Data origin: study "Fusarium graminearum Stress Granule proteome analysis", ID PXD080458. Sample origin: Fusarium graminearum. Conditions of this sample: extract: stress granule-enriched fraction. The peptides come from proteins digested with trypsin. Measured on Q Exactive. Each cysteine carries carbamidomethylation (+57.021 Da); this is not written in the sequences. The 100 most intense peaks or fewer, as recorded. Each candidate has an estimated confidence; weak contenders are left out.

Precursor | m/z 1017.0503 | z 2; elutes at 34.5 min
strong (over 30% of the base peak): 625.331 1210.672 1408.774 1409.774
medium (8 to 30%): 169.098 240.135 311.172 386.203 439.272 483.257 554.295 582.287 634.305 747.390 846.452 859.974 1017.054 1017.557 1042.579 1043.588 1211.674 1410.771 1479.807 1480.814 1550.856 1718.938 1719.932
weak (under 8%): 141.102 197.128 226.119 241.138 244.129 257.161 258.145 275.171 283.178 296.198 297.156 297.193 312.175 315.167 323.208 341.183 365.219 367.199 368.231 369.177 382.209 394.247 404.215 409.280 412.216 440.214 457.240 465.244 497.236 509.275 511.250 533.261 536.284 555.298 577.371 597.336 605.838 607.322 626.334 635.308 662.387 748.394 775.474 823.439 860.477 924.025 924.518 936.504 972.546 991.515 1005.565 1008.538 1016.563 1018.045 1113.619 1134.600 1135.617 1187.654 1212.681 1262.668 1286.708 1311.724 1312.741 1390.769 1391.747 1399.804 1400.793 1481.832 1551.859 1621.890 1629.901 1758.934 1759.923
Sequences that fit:
1. ADKPAAAPTPAPVVLTEEQK | 99%
Modified residues: none | Molecular formula: C90H149N23O30 | Calculated mass: 2032.0841 Da | Mass error: +1.0 ppm | Source protein: RING-CH-type domain-containing protein (MDCFG202_LOCUS389565, A0A9N8WV03) | Protein positions: 640-659 | Organism: Gibberella zeae
Matched peaks: internal-PA-CO = 141.102, internal-PA = 169.098, internal-PV = 197.128, internal-PAA = 240.135, internal-PAA iso1 = 241.138, internal-DK = 244.129, y2-H2O = 257.161, y2-NH3 = 258.145, y2 = 275.171, internal-PVV = 296.198, b3-H2O = 297.156, internal-KPA = 297.193, internal-PAAA = 311.172, internal-PAAA iso1 = 312.175, b3 = 315.167, internal-DKP = 341.183, internal-PAPV = 365.219, internal-APTP = 367.199, internal-KPAA = 368.231, y3-H2O = 386.203, y3 = 404.215, internal-PVVL = 409.280, b4 = 412.216, b5-H2O = 465.244, b5 = 483.257, internal-PAAAPT = 509.275, y4 = 533.261, b6-H2O = 536.284, b6 = 554.295, b6 iso1 = 555.298, internal-PAPVVL = 577.371, y11-NH3^2 = 597.336, y11^2 = 605.838, b7-H2O = 607.322, b7 = 625.331, b7 iso1 = 626.334, y5 = 634.305, y5 iso1 = 635.308, y6 = 747.390, y6 iso1 = 748.394, b9 = 823.439, y7 = 846.452, y17^2 = 859.974, y17^2 iso1 = 860.477, y18^2 = 924.025, y19-H2O^2 = 972.546, b11 = 991.515, prec-NH3^2 = 1008.538, prec^2 = 1017.054, prec^2 iso1 = 1017.557, y9 = 1042.579, y9 iso1 = 1043.588, y10 = 1113.619, b13 = 1187.654, y11 = 1210.672, y11 iso1 = 1211.674, y11 iso2 = 1212.681, b14 = 1286.708, y12 = 1311.724, y13-H2O = 1390.769, y13-NH3 = 1391.747, b15 = 1399.804, y13 = 1408.774, y13 iso1 = 1409.774, y13 iso2 = 1410.771, y14 = 1479.807, y14 iso1 = 1480.814, y15 = 1550.856, y15 iso1 = 1551.859, y16 = 1621.890, b17 = 1629.901, y17 = 1718.938, y17 iso1 = 1719.932, b18 = 1758.934, b18 iso1 = 1759.923